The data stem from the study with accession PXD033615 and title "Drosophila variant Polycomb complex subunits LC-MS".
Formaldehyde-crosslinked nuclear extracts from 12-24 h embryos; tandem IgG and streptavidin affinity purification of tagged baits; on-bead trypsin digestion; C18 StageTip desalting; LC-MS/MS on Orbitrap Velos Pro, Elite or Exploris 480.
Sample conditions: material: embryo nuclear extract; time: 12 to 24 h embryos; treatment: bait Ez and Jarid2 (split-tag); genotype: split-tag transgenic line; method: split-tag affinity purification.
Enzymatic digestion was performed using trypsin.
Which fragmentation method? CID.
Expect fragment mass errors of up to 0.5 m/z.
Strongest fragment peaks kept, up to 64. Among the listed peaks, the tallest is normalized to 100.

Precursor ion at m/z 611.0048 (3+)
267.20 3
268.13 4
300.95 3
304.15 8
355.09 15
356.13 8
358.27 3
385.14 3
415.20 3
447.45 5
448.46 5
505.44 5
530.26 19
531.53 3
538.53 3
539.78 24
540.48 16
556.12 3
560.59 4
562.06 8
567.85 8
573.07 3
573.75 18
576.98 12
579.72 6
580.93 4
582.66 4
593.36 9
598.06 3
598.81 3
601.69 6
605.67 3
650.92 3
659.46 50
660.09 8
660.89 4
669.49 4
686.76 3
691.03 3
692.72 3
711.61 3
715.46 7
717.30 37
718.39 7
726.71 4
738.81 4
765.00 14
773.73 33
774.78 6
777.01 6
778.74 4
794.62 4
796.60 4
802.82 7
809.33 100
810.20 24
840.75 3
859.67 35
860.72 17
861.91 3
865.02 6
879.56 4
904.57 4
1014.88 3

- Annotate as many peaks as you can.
  y2 +ER (304.15) | y4 +PE (530.26) | y6 +GK (715.46) | y11^2 (659.46) | y12^2 +D (717.30) | y13^2 +L (773.73) | y14^2 +A (809.33) | y14^3 (539.78) | y15^2 +T (859.67) | y15^3 (573.75) | y3-H2O (415.20) | b3-H2O (268.13) | b6-H2O (593.36)

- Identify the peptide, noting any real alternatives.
  ITALDPTKIYGKPEER (0.99)

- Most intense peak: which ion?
  m/z 809.33 corresponds to y14^2, i.e. the last 14 residues (ALDPTKIYGKPEER), charge 2+.